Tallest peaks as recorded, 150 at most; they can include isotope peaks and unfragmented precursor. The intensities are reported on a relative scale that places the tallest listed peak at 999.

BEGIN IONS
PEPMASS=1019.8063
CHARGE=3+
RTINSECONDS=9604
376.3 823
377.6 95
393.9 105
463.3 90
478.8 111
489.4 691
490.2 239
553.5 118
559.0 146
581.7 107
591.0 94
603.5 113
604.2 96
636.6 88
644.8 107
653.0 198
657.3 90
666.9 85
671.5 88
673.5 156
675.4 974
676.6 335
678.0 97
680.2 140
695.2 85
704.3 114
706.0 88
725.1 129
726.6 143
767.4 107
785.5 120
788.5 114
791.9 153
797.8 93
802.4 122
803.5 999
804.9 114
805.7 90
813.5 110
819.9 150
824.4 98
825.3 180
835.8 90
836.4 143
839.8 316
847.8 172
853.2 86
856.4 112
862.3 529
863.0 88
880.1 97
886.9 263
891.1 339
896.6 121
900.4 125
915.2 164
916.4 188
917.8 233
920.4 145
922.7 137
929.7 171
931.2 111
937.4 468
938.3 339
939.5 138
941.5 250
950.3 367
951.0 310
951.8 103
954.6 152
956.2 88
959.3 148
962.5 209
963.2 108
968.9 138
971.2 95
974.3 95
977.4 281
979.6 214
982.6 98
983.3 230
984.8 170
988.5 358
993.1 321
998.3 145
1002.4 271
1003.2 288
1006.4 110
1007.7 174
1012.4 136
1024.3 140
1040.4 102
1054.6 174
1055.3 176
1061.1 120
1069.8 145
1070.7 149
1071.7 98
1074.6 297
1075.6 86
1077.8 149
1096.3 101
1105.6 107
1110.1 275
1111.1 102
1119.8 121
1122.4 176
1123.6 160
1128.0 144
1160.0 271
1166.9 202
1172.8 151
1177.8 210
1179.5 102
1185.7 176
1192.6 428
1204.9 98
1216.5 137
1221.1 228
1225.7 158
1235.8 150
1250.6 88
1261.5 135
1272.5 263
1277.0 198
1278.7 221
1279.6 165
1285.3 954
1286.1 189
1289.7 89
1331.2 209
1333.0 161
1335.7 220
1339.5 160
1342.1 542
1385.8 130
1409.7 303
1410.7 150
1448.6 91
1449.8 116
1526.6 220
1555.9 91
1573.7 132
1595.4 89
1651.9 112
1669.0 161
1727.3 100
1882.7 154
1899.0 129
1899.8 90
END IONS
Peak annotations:
m/z 376.3: y1
m/z 489.4: y2
m/z 490.2: y2 isotope
m/z 675.4: y3
m/z 676.6: y3 isotope
m/z 785.5: b7-H2O or y4-H2O
m/z 803.5: y4
m/z 950.3: b8 or b18++
m/z 968.9: y16++
m/z 1054.6: y18++
m/z 1122.4: b10
m/z 1128.0: b22++ or y19++
m/z 1179.5: b11
m/z 1278.7: b12
m/z 1279.6: b12 isotope
m/z 1285.3: b24++
m/z 1409.7: b13
m/z 1410.7: b13 isotope
Hits:
1. DIGIC[+57.0215]DEFGDGVMDGSTEGGEIQWLK[+229.1629] (0.99)
Modifications: carbamidomethylation on C5 and a TMT 6/10/11-plex tag on K26
Chemical formula: C128[13C]4H202N31[15N]O47S2
Calculated monoisotopic mass: 3056.3946 Da
Precursor mass error: +0.8 ppm
Explained intensity: 25%
Bond coverage: 9 of 25
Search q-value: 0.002
Source protein: Hect e3 ubiquitin (PAPYR_5914, A0ABQ8UIW6)
Position in protein: 153-178
Residues whose order the peaks leave open: D1-F8, G9-D10, D14-I22

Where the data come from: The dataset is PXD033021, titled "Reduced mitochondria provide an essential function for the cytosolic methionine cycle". The specimen is from Paratrimastix pyriformis. Experimental condition: material: cells; tmt channels: differential centrifugation subcellular fractions (LOPIT). The protease here was trypsin. Measured on Orbitrap Fusion (CID). Expect fragment mass errors of up to 0.5 m/z.